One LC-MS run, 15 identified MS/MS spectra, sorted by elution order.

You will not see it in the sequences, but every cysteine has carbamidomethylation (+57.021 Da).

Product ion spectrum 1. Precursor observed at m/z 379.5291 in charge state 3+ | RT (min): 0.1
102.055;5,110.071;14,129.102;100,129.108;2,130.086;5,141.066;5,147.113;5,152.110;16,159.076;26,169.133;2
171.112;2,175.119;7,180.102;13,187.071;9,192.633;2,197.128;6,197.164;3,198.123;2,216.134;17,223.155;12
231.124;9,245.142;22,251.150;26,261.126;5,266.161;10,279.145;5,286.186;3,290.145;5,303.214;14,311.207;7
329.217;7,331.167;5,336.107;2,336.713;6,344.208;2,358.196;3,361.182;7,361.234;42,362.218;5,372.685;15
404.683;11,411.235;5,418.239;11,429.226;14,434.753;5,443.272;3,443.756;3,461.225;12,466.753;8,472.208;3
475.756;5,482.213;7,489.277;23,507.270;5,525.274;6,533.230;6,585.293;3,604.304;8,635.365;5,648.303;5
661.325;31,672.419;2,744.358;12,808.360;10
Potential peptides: {"SKIM[Oxidation]GDADRK": "99%"}
Monoisotopic mass: 1135.5656 Da; Error: -0.1 ppm; Protein's organism: Homo sapiens
Identified fragments: 147.113 = y1; 303.214 = y2; 152.110 = y2++; 418.239 = y3; 489.277 = y4; 245.142 = y4++; 604.304 = y5; 661.325 = y6; 331.167 = y6++; 808.360 = y7; 404.683 = y7++; 461.225 = y8++; 525.274 = y9++; 216.134 = b2; 329.217 = b3; 648.303 = b6; 129.102 = y1-H2O; 130.086 = y1-NH3; 286.186 = y2-NH3; 744.358 = y7-CH4SO; 372.685 = y7-CH4SO++; 429.226 = y8-CH4SO++; 198.123 = b2-H2O; 311.207 = b3-H2O; 358.196 = parent-CH4SO+++

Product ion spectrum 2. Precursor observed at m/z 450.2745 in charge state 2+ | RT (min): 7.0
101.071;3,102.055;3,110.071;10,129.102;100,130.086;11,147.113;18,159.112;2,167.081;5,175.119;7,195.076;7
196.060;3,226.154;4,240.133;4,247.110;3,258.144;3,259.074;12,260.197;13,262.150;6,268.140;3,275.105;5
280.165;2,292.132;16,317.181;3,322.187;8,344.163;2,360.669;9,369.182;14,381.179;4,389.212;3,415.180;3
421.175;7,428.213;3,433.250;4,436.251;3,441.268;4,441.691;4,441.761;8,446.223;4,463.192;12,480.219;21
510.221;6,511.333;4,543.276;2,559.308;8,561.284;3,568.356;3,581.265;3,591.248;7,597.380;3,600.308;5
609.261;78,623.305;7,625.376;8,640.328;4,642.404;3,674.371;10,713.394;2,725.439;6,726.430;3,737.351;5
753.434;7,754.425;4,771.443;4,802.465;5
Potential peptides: {"QRIIGGQK": "90%"}
Monoisotopic mass: 898.5348 Da; Error: -0.4 ppm; Protein's organism: Homo sapiens
Identified fragments: 147.113 = y1; 389.212 = y4; 511.333 = b4; 568.356 = b5; 625.376 = b6; 753.434 = b7; 129.102 = y1-H2O; 130.086 = y1-NH3; 258.144 = y2-NH3; 268.140 = b2-NH3; 101.071 = a1; 597.380 = a6; 725.439 = a7; 441.268 = parent-H2O++; 441.761 = parent-NH3++

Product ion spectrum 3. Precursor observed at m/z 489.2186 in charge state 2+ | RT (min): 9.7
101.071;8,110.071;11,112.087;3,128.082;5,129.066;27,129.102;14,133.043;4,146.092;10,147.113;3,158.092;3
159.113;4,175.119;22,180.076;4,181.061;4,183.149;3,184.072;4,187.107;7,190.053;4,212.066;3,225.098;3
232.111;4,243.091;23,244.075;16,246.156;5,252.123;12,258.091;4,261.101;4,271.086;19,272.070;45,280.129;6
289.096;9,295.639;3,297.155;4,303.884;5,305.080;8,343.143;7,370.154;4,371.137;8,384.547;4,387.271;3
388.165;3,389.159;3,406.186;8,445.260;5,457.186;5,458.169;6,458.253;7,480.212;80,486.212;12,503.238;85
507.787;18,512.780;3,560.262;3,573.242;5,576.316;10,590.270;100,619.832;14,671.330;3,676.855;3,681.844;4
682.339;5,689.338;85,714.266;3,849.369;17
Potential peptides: {"QCVSPCAR": "99%"}
Monoisotopic mass: 976.4219 Da; Error: +0.8 ppm; Protein's organism: Homo sapiens
Identified fragments: 175.119 = y1; 246.156 = y2; 406.186 = y3; 503.238 = y4; 252.123 = y4++; 590.270 = y5; 295.639 = y5++; 689.338 = y6; 849.369 = y7; 289.096 = b2; 388.165 = b3; 158.092 = y1-NH3; 389.159 = y3-NH3; 486.212 = y4-NH3; 573.242 = y5-NH3; 671.330 = y6-H2O; 271.086 = b2-H2O; 272.070 = b2-NH3; 370.154 = b3-H2O; 371.137 = b3-NH3; 457.186 = b4-H2O; 458.169 = b4-NH3; 714.266 = b6-H2O; 101.071 = a1; 261.101 = a2; 480.212 = parent-H2O++; 159.113 = int(VS-CO); 187.107 = int(VS); 258.091 = int(PC); 112.087 = R-NH3 immonium; 133.043 = C(cam) immonium

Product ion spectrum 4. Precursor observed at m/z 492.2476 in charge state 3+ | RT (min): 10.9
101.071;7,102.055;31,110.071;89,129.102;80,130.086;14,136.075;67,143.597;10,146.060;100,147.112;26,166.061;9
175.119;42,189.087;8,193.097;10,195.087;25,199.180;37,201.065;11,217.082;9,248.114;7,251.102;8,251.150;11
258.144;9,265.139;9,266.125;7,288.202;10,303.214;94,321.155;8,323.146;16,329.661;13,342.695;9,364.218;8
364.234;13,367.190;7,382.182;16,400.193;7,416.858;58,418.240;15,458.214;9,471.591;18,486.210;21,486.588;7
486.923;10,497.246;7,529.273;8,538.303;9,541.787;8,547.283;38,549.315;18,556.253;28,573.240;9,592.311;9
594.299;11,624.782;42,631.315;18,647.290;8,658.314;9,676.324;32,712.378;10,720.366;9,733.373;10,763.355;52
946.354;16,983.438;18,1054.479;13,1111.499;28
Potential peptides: {"IIHGAGYSEEDKR": "99%"}
Monoisotopic mass: 1473.7212 Da; Error: -0.2 ppm; Protein's organism: Homo sapiens
Identified fragments: 175.119 = y1; 303.214 = y2; 418.240 = y3; 547.283 = y4; 676.324 = y5; 763.355 = y6; 382.182 = y6++; 983.438 = y8; 1054.479 = y9; 1111.499 = y10; 556.253 = y10++; 624.782 = y11++; 416.858 = y11+++; 364.234 = b3; 549.315 = b6; 712.378 = b7; 143.597 = y2-NH3++; 529.273 = y4-H2O; 265.139 = y4-H2O++; 658.314 = y5-H2O; 329.661 = y5-H2O++; 199.180 = a2; 189.087 = int(SE-CO); 195.087 = int(HG); 217.082 = int(SE); 251.102 = int(YS); 251.150 = int(IH); 266.125 = int(HGA); 323.146 = int(HGAG); 102.055 = E immonium; 110.071 = H immonium; 136.075 = Y immonium

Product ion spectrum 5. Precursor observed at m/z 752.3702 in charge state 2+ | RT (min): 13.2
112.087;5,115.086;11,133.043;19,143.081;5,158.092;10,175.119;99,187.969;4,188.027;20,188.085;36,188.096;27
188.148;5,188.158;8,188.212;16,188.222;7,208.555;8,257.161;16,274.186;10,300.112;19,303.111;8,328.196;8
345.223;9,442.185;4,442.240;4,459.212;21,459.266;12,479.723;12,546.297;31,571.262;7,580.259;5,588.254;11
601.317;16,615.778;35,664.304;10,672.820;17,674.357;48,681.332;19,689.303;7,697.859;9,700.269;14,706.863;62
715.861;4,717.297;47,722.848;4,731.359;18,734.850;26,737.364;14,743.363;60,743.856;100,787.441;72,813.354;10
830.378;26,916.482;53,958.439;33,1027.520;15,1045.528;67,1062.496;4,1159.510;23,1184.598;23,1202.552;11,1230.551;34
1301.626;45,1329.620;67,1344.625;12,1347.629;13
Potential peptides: {"AACREEIQSNAVR": "99%"}
Monoisotopic mass: 1502.7260 Da; Error: -0.1 ppm; Protein's organism: Homo sapiens
Identified fragments: 175.119 = y1; 274.186 = y2; 345.223 = y3; 459.266 = y4; 546.297 = y5; 674.357 = y6; 787.441 = y7; 916.482 = y8; 1045.528 = y9; 601.317 = y10++; 681.332 = y11++; 143.081 = b2; 303.111 = b3; 459.212 = b4; 588.254 = b5; 717.297 = b6; 830.378 = b7; 958.439 = b8; 479.723 = b8++; 1159.510 = b10; 580.259 = b10++; 1230.551 = b11; 615.778 = b11++; 1329.620 = b12; 158.092 = y1-NH3; 257.161 = y2-NH3; 328.196 = y3-NH3; 442.240 = y4-NH3; 1027.520 = y9-H2O; 1184.598 = y10-NH3; 1344.625 = y11-NH3; 672.820 = y11-NH3++; 442.185 = b4-NH3; 700.269 = b6-NH3; 813.354 = b7-NH3; 115.086 = a2; 689.303 = a6; 1202.552 = a11; 1301.626 = a12; 743.363 = parent-H2O++; 743.856 = parent-NH3++; 112.087 = R-NH3 immonium; 133.043 = C(cam) immonium

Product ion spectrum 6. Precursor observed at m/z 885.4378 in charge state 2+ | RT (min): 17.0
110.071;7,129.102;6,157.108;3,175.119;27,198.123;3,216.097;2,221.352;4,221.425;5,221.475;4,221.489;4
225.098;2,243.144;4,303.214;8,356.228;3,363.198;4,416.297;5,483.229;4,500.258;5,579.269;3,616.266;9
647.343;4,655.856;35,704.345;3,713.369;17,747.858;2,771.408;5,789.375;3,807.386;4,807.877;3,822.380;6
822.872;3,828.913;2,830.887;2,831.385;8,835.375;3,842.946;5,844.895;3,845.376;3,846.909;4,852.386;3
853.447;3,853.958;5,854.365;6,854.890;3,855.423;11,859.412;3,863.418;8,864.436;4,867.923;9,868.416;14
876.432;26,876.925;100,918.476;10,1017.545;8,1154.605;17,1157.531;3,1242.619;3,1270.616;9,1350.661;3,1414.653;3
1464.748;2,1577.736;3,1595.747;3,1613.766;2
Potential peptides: {"NTEDRHVFSAIHSTR": "99%"}
Monoisotopic mass: 1768.8605 Da; Error: +0.3 ppm; Protein's organism: Homo sapiens
Identified fragments: 175.119 = y1; 363.198 = y3; 500.258 = y4; 771.408 = y7; 918.476 = y8; 1017.545 = y9; 1154.605 = y10; 655.856 = y11++; 713.369 = y12++; 216.097 = b2; 616.266 = b5; 852.386 = b7; 1157.531 = b10; 579.269 = b10++; 1270.616 = b11; 704.345 = b12++; 747.858 = b13++; 1595.747 = b14; 157.108 = y1-H2O; 483.229 = y4-NH3; 647.343 = y11-NH3++; 835.375 = b7-NH3; 1577.736 = b14-H2O; 789.375 = b14-H2O++; 1242.619 = a11; 876.432 = parent-H2O++; 876.925 = parent-NH3++; 225.098 = int(HS); 110.071 = H immonium

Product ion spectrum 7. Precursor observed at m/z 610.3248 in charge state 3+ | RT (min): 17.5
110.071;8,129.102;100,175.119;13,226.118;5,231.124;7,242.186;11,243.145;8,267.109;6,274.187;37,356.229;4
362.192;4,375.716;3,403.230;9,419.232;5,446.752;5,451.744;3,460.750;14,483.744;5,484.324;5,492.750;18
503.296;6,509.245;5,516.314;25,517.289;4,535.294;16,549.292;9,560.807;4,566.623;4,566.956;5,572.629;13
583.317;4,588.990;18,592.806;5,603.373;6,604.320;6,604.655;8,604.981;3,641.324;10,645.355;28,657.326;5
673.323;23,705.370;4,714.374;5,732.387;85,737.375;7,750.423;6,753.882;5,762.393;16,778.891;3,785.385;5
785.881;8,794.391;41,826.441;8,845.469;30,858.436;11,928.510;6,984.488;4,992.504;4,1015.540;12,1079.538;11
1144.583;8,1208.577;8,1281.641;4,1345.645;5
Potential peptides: {"LKNKHESM[Oxidation]ISELEVR": "99%"}
Monoisotopic mass: 1827.9513 Da; Error: +0.7 ppm; Protein's organism: Homo sapiens
Identified fragments: 175.119 = y1; 274.187 = y2; 403.230 = y3; 516.314 = y4; 645.355 = y5; 732.387 = y6; 845.469 = y7; 992.504 = y8; 1079.538 = y9; 1208.577 = y10; 1345.645 = y11; 673.323 = y11++; 737.375 = y12++; 794.391 = y13++; 858.436 = y14++; 572.629 = y14+++; 242.186 = b2; 356.229 = b3; 484.324 = b4; 750.423 = b6; 375.716 = b6++; 419.232 = b7++; 984.488 = b8; 492.750 = b8++; 549.292 = b9++; 592.806 = b10++; 657.326 = b11++; 714.374 = y6-H2O; 928.510 = y8-CH4SO; 1015.540 = y9-CH4SO; 1144.583 = y10-CH4SO; 1281.641 = y11-CH4SO; 641.324 = y11-CH4SO++; 705.370 = y12-CH4SO++; 762.393 = y13-CH4SO++; 785.385 = y13-H2O++; 785.881 = y13-NH3++; 826.441 = y14-CH4SO++; 603.373 = b5-H2O; 483.744 = b8-H2O++; 588.990 = parent-CH4SO+++; 604.320 = parent-H2O+++; 243.145 = int(KN); 267.109 = int(HE); 509.245 = int(NKHE); 110.071 = H immonium; 604.655 = parent-H2O+++ isotope

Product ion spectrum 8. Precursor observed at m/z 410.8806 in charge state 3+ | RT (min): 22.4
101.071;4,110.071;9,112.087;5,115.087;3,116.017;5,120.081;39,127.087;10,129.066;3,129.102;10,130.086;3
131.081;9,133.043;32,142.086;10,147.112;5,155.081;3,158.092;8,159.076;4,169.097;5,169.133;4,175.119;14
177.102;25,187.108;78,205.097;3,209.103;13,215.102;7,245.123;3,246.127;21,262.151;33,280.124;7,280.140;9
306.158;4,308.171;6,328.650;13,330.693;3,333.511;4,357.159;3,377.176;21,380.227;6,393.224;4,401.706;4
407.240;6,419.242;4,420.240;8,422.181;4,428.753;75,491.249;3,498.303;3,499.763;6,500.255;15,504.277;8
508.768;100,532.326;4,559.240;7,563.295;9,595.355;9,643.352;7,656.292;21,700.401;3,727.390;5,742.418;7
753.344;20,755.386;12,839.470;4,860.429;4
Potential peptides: {"DVCPVRLESR": "99%"}
Monoisotopic mass: 1229.6187 Da; Error: +1.1 ppm; Protein's organism: Homo sapiens
Identified fragments: 175.119 = y1; 262.151 = y2; 504.277 = y4; 330.693 = y5++; 380.227 = y6++; 428.753 = y7++; 508.768 = y8++; 215.102 = b2; 158.092 = y1-NH3; 245.123 = y2-NH3; 643.352 = y5-NH3; 742.418 = y6-NH3; 839.470 = y7-NH3; 420.240 = y7-NH3++; 499.763 = y8-H2O++; 500.255 = y8-NH3++; 187.108 = a2; 357.159 = int(VCP); 498.303 = int(VRLE); 595.355 = int(PVRLE); 112.087 = R-NH3 immonium; 133.043 = C(cam) immonium
Further peaks fit a co-eluting peptide: GFCLPPHCSR (3+), giving 205.097 = b2; 422.181 = y3; 559.240 = y4; 656.292 = y5; 753.344 = y6

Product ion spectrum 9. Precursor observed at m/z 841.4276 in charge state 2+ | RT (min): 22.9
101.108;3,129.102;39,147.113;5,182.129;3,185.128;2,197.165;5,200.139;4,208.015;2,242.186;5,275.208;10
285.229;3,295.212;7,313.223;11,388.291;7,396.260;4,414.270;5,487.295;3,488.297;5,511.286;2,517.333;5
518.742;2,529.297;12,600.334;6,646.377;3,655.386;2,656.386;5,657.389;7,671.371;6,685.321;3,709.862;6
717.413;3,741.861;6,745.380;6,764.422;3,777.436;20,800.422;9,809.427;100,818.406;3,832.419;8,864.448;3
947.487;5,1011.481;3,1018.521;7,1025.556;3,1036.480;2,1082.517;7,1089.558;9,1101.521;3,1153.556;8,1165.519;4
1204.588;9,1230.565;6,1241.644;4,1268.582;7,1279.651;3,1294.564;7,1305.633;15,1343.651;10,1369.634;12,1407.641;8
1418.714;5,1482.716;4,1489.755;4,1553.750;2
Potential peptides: {"KAITDAAM[Oxidation]M[Oxidation]AEELKK": "99%"}
Monoisotopic mass: 1680.8426 Da; Error: -1.2 ppm
Identified fragments: 147.113 = y1; 275.208 = y2; 388.291 = y3; 517.333 = y4; 646.377 = y5; 717.413 = y6; 864.448 = y7; 1011.481 = y8; 1082.517 = y9; 1153.556 = y10; 1268.582 = y11; 1369.634 = y12; 685.321 = y12++; 1482.716 = y13; 741.861 = y13++; 1553.750 = y14; 200.139 = b2; 313.223 = b3; 414.270 = b4; 529.297 = b5; 600.334 = b6; 671.371 = b7; 818.406 = b8; 1036.480 = b10; 518.742 = b10++; 1165.519 = b11; 1294.564 = b12; 1407.641 = b13; 129.102 = y1-H2O; 947.487 = y8-CH4SO; 1018.521 = y9-CH4SO; 1089.558 = y10-CH4SO; 1204.588 = y11-CH4SO; 1305.633 = y12-CH4SO; 1418.714 = y13-CH4SO; 709.862 = y13-CH4SO++; 1489.755 = y14-CH4SO; 182.129 = b2-H2O; 295.212 = b3-H2O; 396.260 = b4-H2O; 511.286 = b5-H2O; 1101.521 = b11-CH4SO; 1230.565 = b12-CH4SO; 1343.651 = b13-CH4SO; 101.108 = a1; 285.229 = a3; 809.427 = parent-CH4SO++; 832.419 = parent-H2O++

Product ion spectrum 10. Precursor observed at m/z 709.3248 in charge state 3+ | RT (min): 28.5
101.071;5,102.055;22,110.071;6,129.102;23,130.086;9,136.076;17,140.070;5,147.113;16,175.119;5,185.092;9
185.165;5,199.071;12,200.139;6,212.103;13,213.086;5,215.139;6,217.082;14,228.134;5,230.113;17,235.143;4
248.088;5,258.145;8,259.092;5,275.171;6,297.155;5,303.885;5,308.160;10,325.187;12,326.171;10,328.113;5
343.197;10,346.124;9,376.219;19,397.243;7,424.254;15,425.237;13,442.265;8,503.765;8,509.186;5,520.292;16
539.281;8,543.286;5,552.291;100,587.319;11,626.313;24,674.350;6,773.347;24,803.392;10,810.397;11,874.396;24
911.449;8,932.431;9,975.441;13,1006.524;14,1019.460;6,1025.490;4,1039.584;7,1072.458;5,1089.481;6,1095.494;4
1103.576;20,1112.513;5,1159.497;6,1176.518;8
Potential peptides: {"QTIVYSEESNTTM[Oxidation]SYTQK": "99%"}
Monoisotopic mass: 2124.9521 Da; Error: +0.2 ppm; Protein's organism: Homo sapiens
Identified fragments: 147.113 = y1; 275.171 = y2; 376.219 = y3; 539.281 = y4; 626.313 = y5; 773.347 = y6; 874.396 = y7; 975.441 = y8; 1089.481 = y9; 1176.518 = y10; 230.113 = b2; 343.197 = b3; 442.265 = b4; 129.102 = y1-H2O; 130.086 = y1-NH3; 258.145 = y2-NH3; 810.397 = y7-CH4SO; 911.449 = y8-CH4SO; 1025.490 = y9-CH4SO; 1072.458 = y9-NH3; 1112.513 = y10-CH4SO; 1159.497 = y10-NH3; 212.103 = b2-H2O; 213.086 = b2-NH3; 325.187 = b3-H2O; 326.171 = b3-NH3; 424.254 = b4-H2O; 425.237 = b4-NH3; 587.319 = b5-H2O; 674.350 = b6-H2O; 803.392 = b7-H2O; 932.431 = b8-H2O; 1019.460 = b9-H2O; 101.071 = a1; 199.071 = int(SE-H2O); 215.139 = int(TI); 217.082 = int(SE); 259.092 = int(EE); 328.113 = int(SEE-H2O); 346.124 = int(SEE); 509.186 = int(YSEE); 102.055 = E immonium; 136.076 = Y immonium

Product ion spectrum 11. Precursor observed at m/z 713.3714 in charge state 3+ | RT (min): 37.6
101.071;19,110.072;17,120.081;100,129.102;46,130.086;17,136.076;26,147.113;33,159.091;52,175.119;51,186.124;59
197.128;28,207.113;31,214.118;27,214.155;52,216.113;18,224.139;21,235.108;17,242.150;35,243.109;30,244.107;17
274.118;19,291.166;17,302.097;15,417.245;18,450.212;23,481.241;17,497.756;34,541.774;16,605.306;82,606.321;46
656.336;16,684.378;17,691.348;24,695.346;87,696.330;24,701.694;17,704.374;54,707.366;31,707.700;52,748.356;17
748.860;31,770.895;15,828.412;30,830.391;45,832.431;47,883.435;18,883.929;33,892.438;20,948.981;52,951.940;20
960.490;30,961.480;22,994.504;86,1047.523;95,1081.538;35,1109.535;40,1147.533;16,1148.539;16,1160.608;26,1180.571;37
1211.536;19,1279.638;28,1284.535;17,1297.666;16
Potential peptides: {"QLIQDKDHLSQQVGMLER": "99%"}
Monoisotopic mass: 2137.0950 Da; Error: -1.2 ppm; Protein's organism: Homo sapiens
Identified fragments: 175.119 = y1; 417.245 = y3; 605.306 = y5; 704.374 = y6; 832.431 = y7; 960.490 = y8; 1047.523 = y9; 1160.608 = y10; 1297.666 = y11; 770.895 = y13++; 828.412 = y14++; 892.438 = y15++; 948.981 = y16++; 242.150 = b2; 883.435 = y15-H2O++; 883.929 = y15-NH3++; 224.139 = b2-H2O; 961.480 = b8-NH3; 481.241 = b8-NH3++; 101.071 = a1; 214.155 = a2; 707.366 = parent-H2O+++; 707.700 = parent-NH3+++; 110.072 = H immonium

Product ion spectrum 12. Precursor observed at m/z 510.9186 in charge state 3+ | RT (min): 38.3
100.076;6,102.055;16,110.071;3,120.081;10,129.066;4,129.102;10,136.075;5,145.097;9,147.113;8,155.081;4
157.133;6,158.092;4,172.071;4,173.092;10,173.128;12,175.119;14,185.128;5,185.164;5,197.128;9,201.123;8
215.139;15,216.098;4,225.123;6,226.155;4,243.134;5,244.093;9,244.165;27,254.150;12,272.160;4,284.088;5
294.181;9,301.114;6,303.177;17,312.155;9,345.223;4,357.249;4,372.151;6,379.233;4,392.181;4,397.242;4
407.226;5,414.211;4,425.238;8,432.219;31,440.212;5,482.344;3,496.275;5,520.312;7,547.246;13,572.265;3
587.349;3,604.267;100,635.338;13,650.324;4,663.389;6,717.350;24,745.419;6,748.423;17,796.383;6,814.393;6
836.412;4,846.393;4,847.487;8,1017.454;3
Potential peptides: {"ELSLAGNELGDEGAR": "99%"}
Monoisotopic mass: 1529.7322 Da; Error: +1.2 ppm; Protein's organism: Homo sapiens
Identified fragments: 175.119 = y1; 303.177 = y3; 432.219 = y4; 547.246 = y5; 604.267 = y6; 717.350 = y7; 846.393 = y8; 1017.454 = y10; 243.134 = b2; 814.393 = b8; 158.092 = y1-NH3; 414.211 = y4-H2O; 225.123 = b2-H2O; 312.155 = b3-H2O; 425.238 = b4-H2O; 496.275 = b5-H2O; 796.383 = b8-H2O; 102.055 = a1; 215.139 = a2; 129.066 = int(AG); 157.133 = int(LA-CO); 172.071 = int(GN); 173.128 = int(LS-CO); 185.128 = int(LA); 201.123 = int(LS); 216.098 = int(NE-CO); 244.093 = int(NE); 254.150 = int(SLA-H2O); 272.160 = int(SLA); 301.114 = int(GNE); 372.151 = int(AGNE)

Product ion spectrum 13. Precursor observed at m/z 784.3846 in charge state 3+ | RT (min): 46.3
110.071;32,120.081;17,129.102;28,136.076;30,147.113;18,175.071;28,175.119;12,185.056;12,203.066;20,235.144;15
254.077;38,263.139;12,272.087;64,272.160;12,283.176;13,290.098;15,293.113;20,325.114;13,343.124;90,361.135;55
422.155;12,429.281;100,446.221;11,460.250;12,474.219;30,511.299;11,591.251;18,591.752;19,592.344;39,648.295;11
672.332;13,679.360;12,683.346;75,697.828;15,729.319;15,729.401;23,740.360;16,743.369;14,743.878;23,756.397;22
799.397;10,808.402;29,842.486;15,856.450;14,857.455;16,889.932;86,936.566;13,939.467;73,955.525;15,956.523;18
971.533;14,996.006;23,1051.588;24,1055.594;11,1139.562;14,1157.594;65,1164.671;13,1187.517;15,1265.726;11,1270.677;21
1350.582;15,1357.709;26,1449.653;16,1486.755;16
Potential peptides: {"DSSAIVYEESLGEEIHYPGKK": "99%"}
Monoisotopic mass: 2350.1329 Da; Error: -0.4 ppm; Protein's organism: Homo sapiens
Identified fragments: 147.113 = y1; 429.281 = y4; 592.344 = y5; 729.401 = y6; 842.486 = y7; 971.533 = y8; 1157.594 = y10; 1270.677 = y11; 1357.709 = y12; 679.360 = y12++; 1486.755 = y13; 743.878 = y13++; 808.402 = y14++; 889.932 = y15++; 939.467 = y16++; 996.006 = y17++; 203.066 = b2; 290.098 = b3; 361.135 = b4; 474.219 = b5; 129.102 = y1-H2O; 799.397 = y14-H2O++; 185.056 = b2-H2O; 272.087 = b3-H2O; 343.124 = b4-H2O; 175.071 = a2; 446.221 = a5; 235.144 = int(VY-CO); 263.139 = int(VY); 272.160 = int(SAI); 283.176 = int(PGK); 293.113 = int(YE); 422.155 = int(YEE); 110.071 = H immonium; 136.076 = Y immonium

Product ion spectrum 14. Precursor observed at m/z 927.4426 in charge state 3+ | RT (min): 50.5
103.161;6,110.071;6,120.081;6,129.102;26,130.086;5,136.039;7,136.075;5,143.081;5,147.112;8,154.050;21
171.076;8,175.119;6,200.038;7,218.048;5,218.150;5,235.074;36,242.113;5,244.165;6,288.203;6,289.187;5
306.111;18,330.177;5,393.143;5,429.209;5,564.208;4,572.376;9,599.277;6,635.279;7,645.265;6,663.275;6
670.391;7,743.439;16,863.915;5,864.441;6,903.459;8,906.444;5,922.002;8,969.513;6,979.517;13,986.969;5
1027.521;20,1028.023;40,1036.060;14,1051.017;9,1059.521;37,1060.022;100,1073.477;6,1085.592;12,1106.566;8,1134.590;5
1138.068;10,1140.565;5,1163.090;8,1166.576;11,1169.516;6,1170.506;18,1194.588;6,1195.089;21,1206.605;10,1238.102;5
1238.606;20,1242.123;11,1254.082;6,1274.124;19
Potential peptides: {"SM[Oxidation]ASGGGVPTDEEQATGLEREIM[Oxidation]LAAK": "90%"}
Monoisotopic mass: 2779.3004 Da; Error: +2.0 ppm; Protein's organism: Homo sapiens
Identified fragments: 147.112 = y1; 218.150 = y2; 289.187 = y3; 1059.521 = y19++; 1194.588 = y23++; 1238.102 = y24++; 235.074 = b2; 306.111 = b3; 393.143 = b4; 564.208 = b7; 663.275 = b8; 129.102 = y1-H2O; 130.086 = y1-NH3; 1027.521 = y19-CH4SO++; 1051.017 = y19-NH3++; 171.076 = b2-CH4SO; 242.113 = b3-CH4SO; 599.277 = b8-CH4SO; 645.265 = b8-H2O; 635.279 = a8; 1028.023 = y19-CH4SO++ isotope

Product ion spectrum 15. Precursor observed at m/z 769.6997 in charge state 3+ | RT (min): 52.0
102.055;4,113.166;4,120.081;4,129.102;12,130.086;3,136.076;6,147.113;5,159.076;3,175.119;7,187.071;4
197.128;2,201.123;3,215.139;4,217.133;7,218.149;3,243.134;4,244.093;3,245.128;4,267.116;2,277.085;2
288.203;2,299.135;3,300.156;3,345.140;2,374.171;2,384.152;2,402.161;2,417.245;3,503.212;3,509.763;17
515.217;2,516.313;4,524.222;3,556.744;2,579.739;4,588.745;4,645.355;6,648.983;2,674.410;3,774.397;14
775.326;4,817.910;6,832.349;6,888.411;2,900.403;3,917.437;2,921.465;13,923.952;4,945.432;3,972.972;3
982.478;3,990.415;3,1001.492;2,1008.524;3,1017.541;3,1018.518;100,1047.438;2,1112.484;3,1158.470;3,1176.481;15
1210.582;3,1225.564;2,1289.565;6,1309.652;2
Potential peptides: {"ADGTGPTKGDM[Oxidation]EIPFEEVLER": "99%"}
Monoisotopic mass: 2306.0736 Da; Error: +1.6 ppm; Protein's organism: Homo sapiens
Identified fragments: 175.119 = y1; 417.245 = y3; 516.313 = y4; 645.355 = y5; 774.397 = y6; 921.465 = y7; 1018.518 = y8; 509.763 = y8++; 187.071 = b2; 244.093 = b3; 345.140 = b4; 402.161 = b5; 900.403 = b10; 1047.438 = b11; 524.222 = b11++; 1176.481 = b12; 588.745 = b12++; 1289.565 = b13; 1001.492 = y8-NH3; 972.972 = y17-H2O++; 384.152 = b5-H2O; 515.217 = b11-H2O++; 1112.484 = b12-CH4SO; 1158.470 = b12-H2O; 579.739 = b12-H2O++; 1225.564 = b13-CH4SO; 159.076 = a2; 215.139 = int(EI-CO); 217.133 = int(PF-CO); 243.134 = int(EI); 245.128 = int(PF); 277.085 = int(M[Oxidation]E); 374.171 = int(PFE); 503.212 = int(PFEE); 102.055 = E immonium; 120.081 = F immonium

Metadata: The analysed material came from Homo sapiens. Recorded for this sample: material: right atrium biopsy; clinical group: mitral valve regurgitation; fraction: 12. enzyme=trypsin. The spectra come from Q Exactive, and fragmentation was by HCD.